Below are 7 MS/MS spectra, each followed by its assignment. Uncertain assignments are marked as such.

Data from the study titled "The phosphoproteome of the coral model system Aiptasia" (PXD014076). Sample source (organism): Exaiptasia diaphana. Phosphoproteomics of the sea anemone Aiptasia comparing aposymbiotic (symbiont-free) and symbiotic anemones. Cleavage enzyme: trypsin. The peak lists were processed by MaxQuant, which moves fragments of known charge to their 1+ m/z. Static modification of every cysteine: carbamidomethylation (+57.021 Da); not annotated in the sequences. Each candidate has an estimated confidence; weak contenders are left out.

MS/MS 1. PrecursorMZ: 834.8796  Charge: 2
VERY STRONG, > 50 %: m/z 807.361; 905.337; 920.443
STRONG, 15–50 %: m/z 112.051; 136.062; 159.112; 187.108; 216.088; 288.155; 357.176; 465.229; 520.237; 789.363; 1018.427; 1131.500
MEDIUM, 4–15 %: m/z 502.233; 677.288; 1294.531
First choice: SVTSYLIGSS(+79.97)FDGQK 0.55; else SVTSYLIGS(+79.97)SFDGQK 0.35
The doubt is over which residue is modified.
Taxon: Exaiptasia diaphana
Identified fragments under the best match: {"159.112": "a2", "187.108": "b2", "288.155": "b3", "357.176": "b4-H2O", "520.237": "b5-H2O", "807.361": "y8-H3PO4", "905.337": "y8", "920.443": "y9-H3PO4", "1018.427": "y9", "1131.500": "y10"}

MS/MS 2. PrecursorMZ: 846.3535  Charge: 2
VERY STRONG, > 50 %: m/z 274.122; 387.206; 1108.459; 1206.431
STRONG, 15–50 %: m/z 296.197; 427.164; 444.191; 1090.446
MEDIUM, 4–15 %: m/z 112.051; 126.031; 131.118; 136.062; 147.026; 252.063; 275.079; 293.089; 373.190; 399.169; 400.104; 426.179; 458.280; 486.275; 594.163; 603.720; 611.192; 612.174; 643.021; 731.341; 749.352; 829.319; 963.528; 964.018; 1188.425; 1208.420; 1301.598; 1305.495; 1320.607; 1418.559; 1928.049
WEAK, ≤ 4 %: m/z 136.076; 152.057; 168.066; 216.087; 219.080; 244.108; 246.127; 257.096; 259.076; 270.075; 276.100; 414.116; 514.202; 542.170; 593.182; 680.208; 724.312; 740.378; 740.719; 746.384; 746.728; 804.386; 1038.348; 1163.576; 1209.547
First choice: LCIVPASESCSSSS(+79.97)K 0.35; else LCIVPASESCSSS(+79.97)SK 0.20; else LCIVPASESCSS(+79.97)SSK 0.10; else LCIVPASES(+79.97)CSSSSK 0.10; else something unlisted 0.25
The doubt is over which residue is modified.
Identified fragments under the best match: {"246.127": "a2", "274.122": "b2", "373.190": "CIV internal", "387.206": "b3", "458.280": "a4", "486.275": "b4", "603.720": "y11^2", "1038.348": "y9", "1108.459": "y11-H3PO4", "1188.425": "y11-H2O", "1206.431": "y11", "1305.495": "y12", "1320.607": "y13-H3PO4"}

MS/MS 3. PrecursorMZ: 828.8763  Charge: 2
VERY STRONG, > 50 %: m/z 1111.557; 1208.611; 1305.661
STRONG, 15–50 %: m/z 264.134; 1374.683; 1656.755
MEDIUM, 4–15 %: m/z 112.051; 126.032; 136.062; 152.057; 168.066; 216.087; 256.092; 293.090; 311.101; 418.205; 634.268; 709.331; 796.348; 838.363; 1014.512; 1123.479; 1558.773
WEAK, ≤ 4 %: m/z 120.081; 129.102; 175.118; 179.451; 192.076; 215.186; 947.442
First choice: SPS(+79.97)PPPPPSQADMLR 0.65; else S(+79.97)PSPPPPPSQADMLR 0.35
The doubt is over which residue is modified.
Taxon: Exaiptasia diaphana
Identified fragments under the best match: {"175.118": "y1", "1014.512": "y9", "1111.557": "y10", "1123.479": "b11", "1208.611": "y11", "1305.661": "y12", "1374.683": "y13-H3PO4", "1656.755": "p"}

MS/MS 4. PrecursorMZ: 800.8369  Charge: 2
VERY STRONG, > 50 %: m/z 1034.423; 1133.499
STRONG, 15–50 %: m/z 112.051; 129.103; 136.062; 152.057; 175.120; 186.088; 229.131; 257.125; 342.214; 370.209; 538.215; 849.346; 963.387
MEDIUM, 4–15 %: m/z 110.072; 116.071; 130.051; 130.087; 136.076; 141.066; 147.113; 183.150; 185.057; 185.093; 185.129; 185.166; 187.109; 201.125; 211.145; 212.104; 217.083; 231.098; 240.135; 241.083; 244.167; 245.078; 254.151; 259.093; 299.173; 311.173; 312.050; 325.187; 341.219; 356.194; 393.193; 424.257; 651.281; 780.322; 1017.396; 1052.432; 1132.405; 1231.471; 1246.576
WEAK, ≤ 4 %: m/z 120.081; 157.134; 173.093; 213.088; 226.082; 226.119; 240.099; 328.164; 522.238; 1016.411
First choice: GGAALVANS(+79.97)EEEMSR 0.99
Mods: phosphorylation on S9
Elemental formula: C60H102N19O28PS
Matched intensity: 54%
Taxon: Exaiptasia diaphana
Identified fragments: {"157.134": "AL-CO internal", "175.120": "y1", "185.129": "AL internal", "186.088": "b3", "229.131": "a4", "231.098": "EE-CO internal", "241.083": "EE-H2O internal", "257.125": "b4", "259.093": "EE internal", "342.214": "a5", "370.209": "b5", "393.193": "y3", "522.238": "y4", "651.281": "y5", "780.322": "y6", "849.346": "y7-H3PO4", "963.387": "y8-H3PO4", "1034.423": "y9-H3PO4", "1132.405": "y9", "1133.499": "y10-H3PO4", "1231.471": "y10", "1246.576": "y11-H3PO4"}

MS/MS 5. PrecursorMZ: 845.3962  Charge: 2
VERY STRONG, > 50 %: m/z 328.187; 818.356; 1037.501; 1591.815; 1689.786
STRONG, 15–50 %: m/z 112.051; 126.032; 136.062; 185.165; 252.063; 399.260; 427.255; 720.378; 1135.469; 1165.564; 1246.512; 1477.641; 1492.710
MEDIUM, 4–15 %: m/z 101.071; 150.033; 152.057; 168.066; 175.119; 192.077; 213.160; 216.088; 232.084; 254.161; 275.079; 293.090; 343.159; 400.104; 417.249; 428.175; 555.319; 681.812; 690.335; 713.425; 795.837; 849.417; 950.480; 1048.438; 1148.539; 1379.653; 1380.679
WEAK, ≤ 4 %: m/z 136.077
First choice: VIDVQSTEPHS(+79.97)LER 0.99
Mods: phosphorylation on S11
Elemental formula: C68H113N20O28P
Matched intensity: 67%
Taxon: Exaiptasia diaphana
Identified fragments: {"101.071": "immonium Q", "175.119": "y1", "185.165": "a2", "213.160": "b2", "328.187": "b3", "343.159": "DVQ internal", "399.260": "a4", "417.249": "y3", "427.255": "b4", "555.319": "b5", "681.812": "y11^2", "690.335": "y12-H3PO4^2", "720.378": "y6-H3PO4", "818.356": "y6", "849.417": "y7-H3PO4", "950.480": "y8-H3PO4", "1037.501": "y9-H3PO4", "1048.438": "y8", "1135.469": "y9", "1165.564": "y10-H3PO4", "1246.512": "y10-NH3", "1379.653": "y12-H3PO4", "1477.641": "y12", "1492.710": "y13-H3PO4", "1689.786": "p"}

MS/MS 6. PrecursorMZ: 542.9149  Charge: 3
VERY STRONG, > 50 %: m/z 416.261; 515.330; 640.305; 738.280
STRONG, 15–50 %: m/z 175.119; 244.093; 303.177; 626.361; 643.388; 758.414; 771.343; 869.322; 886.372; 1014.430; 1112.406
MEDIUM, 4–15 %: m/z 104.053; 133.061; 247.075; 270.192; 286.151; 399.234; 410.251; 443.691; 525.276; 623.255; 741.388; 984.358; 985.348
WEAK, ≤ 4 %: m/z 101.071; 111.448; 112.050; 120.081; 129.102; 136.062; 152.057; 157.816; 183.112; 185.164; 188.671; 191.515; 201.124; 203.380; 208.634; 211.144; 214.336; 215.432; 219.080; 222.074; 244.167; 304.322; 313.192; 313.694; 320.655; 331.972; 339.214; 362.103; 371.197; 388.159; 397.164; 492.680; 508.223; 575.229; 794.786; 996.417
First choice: RIS(+79.97)ADDMDQVLQR 0.99
Mods: phosphorylation on S3
Elemental formula: C62H108N21O26PS
Matched intensity: 89%
Taxon: Exaiptasia diaphana
Identified fragments: {"101.071": "immonium Q", "104.053": "immonium M", "175.119": "y1", "208.634": "y3^2", "219.080": "DM-CO internal", "244.093": "DQ internal", "247.075": "DM internal", "270.192": "b2", "286.151": "y2-NH3", "303.177": "y2", "320.655": "b6-H3PO4^2", "339.214": "b3-H3PO4", "362.103": "DDM internal", "371.197": "y6-NH3^2", "399.234": "y3-NH3", "410.251": "b4-H3PO4", "416.261": "y3", "443.691": "b8-H3PO4^2", "492.680": "b8^2", "508.223": "b4", "515.330": "y4", "525.276": "b5-H3PO4", "623.255": "b5", "626.361": "y5-NH3", "640.305": "b6-H3PO4", "643.388": "y5", "738.280": "b6", "741.388": "y6-NH3", "758.414": "y6", "771.343": "b7-H3PO4", "869.322": "b7", "886.372": "b8-H3PO4", "1014.430": "b9-H3PO4", "1112.406": "b9"}

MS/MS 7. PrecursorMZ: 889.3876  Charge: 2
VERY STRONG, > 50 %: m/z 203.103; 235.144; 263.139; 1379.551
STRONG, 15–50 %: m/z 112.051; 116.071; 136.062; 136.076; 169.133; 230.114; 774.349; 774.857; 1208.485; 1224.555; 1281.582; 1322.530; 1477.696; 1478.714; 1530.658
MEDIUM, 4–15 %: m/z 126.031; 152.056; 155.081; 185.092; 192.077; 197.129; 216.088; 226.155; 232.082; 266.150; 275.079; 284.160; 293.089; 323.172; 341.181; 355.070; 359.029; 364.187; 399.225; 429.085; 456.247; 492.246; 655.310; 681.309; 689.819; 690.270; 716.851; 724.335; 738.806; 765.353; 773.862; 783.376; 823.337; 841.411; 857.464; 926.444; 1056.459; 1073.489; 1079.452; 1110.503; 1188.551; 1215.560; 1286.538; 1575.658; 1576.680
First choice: YVTQYS(+79.97)KEENGPVSP 0.99
Mods: phosphorylation on S6
Elemental formula: C75H113N18O30P
Matched intensity: 65%
Identified fragments: {"116.071": "y1", "136.076": "immonium Y", "155.081": "GP internal", "169.133": "PV-CO internal", "185.092": "y2-H2O", "197.129": "PV internal", "203.103": "y2", "230.114": "TQ internal", "235.144": "a2", "263.139": "b2", "284.160": "y3-H2O", "341.181": "GPVS internal", "364.187": "b3", "399.225": "y4", "456.247": "y5", "492.246": "b4", "655.310": "b5", "689.819": "b12-H3PO4^2", "724.335": "b6-H3PO4", "738.806": "b12^2", "823.337": "b14-NH3^2", "1079.452": "b8", "1110.503": "b9-H3PO4", "1188.551": "y11-H3PO4", "1208.485": "b9", "1224.555": "b10-H3PO4", "1281.582": "b11-H3PO4", "1286.538": "y11", "1322.530": "b10", "1379.551": "b11", "1477.696": "b13-H3PO4"}